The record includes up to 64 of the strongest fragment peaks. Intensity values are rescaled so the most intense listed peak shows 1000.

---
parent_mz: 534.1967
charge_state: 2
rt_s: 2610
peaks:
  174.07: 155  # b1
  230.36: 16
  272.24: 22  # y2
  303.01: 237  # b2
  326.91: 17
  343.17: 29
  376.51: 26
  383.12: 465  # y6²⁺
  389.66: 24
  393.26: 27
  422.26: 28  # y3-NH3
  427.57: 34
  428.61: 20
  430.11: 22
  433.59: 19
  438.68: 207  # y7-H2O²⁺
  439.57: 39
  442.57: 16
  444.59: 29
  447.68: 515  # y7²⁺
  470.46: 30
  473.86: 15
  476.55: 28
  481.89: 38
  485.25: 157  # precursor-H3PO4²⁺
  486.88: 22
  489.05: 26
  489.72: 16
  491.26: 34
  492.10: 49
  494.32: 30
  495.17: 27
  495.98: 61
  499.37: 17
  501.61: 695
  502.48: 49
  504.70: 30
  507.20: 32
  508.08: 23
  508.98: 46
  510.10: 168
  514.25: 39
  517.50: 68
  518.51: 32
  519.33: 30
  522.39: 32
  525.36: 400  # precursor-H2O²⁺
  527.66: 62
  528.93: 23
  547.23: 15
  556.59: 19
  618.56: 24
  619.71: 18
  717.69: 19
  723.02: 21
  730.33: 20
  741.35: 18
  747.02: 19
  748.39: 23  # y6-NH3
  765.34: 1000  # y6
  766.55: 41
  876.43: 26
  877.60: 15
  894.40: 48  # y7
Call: (ac)-MEPDNS(ph)PR (confidence 90%)
Modifications: acetylation on the N-terminus and phosphorylation on S6
Elemental formula: C39H63N12O19PS
Calculated mass: 1066.3791 Da
Precursor mass error: -0.2 ppm
From protein: Protein phosphatase 1 regulatory subunit 1A (Ppp1r1a, Q9ERT9)
Species: Mus musculus
Measured neutral mass: 1066.379 Da

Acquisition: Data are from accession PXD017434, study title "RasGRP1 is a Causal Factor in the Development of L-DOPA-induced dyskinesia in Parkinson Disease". Sampled organism(s): Mus musculus. Peptides were generated by digestion with trypsin. MS instrument: Orbitrap Fusion | fragmentation: CID. Expect fragment mass errors of up to 0.5 m/z.